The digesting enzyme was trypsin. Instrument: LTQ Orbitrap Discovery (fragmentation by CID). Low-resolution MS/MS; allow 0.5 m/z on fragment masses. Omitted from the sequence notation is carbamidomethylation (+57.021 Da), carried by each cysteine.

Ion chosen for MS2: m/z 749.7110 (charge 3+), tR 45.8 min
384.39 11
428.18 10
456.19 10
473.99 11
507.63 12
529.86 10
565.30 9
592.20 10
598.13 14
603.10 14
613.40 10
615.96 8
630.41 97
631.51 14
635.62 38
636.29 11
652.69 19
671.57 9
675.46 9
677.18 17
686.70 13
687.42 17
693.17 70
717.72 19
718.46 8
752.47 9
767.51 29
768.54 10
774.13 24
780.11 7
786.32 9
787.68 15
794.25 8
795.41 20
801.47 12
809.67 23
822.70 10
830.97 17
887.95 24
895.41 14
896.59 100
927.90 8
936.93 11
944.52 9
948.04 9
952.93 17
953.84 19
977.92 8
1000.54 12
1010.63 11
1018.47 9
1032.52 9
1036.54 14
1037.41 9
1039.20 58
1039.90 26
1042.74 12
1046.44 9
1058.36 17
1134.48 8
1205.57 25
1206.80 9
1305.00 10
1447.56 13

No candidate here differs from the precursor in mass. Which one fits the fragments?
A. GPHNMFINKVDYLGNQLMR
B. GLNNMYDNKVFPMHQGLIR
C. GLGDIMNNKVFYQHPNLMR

Final answer: C, GLGDIMNNKVFYQHPNLMR.

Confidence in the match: 99%
Explained peaks:
384.39  y6++
456.19  b5
529.86  y8++
598.13  y14+++
613.40  y5-NH3
630.41  y5
631.51  y5 isotope
635.62  y15+++
677.18  b12++
693.17  y17+++
767.51  y6
768.54  y6 isotope
774.13  y12++
809.67  b14++
830.97  y13++
895.41  y7
896.59  y14++
952.93  y15++
1010.63  y16++
1039.20  y17++
1042.74  b10
1058.36  y8
1205.57  y9